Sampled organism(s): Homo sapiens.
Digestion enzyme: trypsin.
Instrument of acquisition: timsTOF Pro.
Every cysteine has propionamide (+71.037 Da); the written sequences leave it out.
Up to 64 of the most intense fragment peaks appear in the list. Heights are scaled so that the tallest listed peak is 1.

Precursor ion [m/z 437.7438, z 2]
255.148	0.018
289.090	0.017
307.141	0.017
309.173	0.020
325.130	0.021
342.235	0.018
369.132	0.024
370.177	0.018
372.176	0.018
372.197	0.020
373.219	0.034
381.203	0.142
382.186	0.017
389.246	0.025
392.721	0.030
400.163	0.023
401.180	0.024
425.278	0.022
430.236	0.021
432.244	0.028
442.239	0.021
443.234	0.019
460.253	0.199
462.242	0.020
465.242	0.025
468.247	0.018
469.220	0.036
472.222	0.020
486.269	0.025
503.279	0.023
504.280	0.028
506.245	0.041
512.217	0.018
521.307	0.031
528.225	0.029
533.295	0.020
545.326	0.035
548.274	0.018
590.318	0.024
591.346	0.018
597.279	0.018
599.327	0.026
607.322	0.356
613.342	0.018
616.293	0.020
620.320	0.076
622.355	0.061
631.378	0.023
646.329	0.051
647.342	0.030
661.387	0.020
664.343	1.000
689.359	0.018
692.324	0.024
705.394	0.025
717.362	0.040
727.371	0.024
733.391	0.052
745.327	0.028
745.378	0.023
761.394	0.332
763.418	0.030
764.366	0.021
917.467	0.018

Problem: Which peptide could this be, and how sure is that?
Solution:
#1 LPGFSTPR (99%)

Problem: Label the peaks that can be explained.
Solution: 664.34 y6+, 607.32 y5+, 761.39 y7+, 460.25 y4+, 381.20 y7++, 646.33 y6-H2O+, 373.22 y3+, 442.24 y4-H2O+, 372.20 y7-H2O++, 255.15 y2-NH3+

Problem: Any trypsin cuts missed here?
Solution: No, none.